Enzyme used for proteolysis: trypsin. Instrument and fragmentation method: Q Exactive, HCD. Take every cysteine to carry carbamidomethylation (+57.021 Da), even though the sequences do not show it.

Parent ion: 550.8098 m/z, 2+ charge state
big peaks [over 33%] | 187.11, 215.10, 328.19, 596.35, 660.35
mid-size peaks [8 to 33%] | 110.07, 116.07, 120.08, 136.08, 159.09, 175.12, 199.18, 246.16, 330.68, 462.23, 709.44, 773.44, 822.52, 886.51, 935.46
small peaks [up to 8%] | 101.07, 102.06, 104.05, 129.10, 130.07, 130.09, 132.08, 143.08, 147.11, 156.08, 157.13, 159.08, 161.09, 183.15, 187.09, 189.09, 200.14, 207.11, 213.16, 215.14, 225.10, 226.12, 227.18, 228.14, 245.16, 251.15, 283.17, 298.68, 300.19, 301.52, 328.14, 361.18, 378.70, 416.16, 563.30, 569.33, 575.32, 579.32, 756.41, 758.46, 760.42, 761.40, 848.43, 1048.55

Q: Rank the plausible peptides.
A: DVLIPQIM(ox)R (0.98)

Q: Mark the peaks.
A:
101.07 → immonium Q
104.05 → immonium M
175.12 → y1
187.11 → a2
199.18 → internal-LI-CO
213.16 → internal-VL
215.10 → b2
226.12 → internal-PQ
227.18 → internal-LI
298.68 → y5-CH4SO^2
300.19 → a3
328.19 → b3
330.68 → y5^2
378.70 → y6-NH3^2
563.30 → y4
596.35 → y5-CH4SO
660.35 → y5
709.44 → y6-CH4SO
756.41 → y6-NH3
773.44 → y6
822.52 → y7-CH4SO
886.51 → y7